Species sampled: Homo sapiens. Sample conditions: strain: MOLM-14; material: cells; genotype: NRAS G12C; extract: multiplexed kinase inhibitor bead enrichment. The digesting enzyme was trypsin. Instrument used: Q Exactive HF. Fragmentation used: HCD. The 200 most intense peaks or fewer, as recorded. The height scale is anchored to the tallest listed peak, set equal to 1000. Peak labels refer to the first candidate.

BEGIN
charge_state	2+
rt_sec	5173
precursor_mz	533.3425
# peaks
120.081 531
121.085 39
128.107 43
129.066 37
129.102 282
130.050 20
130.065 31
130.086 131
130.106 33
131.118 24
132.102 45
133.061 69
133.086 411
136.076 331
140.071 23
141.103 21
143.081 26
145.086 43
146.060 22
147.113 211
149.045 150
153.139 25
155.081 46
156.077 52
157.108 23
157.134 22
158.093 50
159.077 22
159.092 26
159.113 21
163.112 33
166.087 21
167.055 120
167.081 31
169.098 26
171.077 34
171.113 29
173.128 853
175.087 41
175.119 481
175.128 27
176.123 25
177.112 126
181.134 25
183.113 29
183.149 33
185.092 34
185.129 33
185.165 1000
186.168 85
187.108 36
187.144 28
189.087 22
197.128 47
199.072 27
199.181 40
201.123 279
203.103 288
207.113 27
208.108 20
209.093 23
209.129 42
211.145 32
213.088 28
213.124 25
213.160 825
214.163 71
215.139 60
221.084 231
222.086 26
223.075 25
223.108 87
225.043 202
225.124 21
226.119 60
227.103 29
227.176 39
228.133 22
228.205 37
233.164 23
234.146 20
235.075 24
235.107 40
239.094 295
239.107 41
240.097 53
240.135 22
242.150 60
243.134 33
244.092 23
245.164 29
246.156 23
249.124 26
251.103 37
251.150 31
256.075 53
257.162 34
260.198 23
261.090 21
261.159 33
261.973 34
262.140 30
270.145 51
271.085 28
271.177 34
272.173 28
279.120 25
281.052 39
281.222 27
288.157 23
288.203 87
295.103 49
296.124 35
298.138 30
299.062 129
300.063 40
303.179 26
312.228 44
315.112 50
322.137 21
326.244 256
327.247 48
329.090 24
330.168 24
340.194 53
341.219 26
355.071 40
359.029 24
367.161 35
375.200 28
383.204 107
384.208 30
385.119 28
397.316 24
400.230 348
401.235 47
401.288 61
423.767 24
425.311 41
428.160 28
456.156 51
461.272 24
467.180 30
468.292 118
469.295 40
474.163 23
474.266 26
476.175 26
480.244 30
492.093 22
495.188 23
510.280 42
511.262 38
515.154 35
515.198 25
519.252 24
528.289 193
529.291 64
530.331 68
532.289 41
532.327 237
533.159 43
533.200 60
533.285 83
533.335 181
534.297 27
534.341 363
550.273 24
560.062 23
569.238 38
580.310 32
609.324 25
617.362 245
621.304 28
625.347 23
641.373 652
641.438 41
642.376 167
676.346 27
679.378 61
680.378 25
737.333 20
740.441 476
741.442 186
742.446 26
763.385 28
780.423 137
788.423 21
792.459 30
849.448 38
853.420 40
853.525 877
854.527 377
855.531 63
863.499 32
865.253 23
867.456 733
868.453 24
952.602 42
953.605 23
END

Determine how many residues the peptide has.
It has 9 residues.

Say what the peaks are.
185.165 a2; 853.525 y7; 213.160 b2; 641.373 y5; 175.119 y1; 740.441 y6; 854.527 y7 M+1; 400.230 y3; 326.244 b3; 528.289 y4; 741.442 y6 M+1; 642.376 y5 M+1; 383.204 y3-NH3; 186.168 a2 M+1; 214.163 b2 M+1; 529.291 y4 M+1; 855.531 y7 M+2; 158.093 y1-NH3; 327.247 b3 M+1; 401.235 y3 M+1; 312.228 internal-VLV; 952.602 y8; 510.280 y4-H2O; 425.311 b4; 511.262 y4-NH3; 384.208 y3-NH3 M+1; 742.446 y6 M+2; 341.219 internal-VLQ; 303.179 y2; 176.123 y1 M+1; 397.316 a4; 953.605 y8 M+1; 157.108 y1-H2O

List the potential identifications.
LVLVLQPQR (very strong)

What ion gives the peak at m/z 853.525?
The peak at m/z 853.525 is the ion y7, which here means the last 7 residues (LVLQPQR), charge 1+.

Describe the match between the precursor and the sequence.
Error in ppm: -0.2 (calculated m/z 533.3426).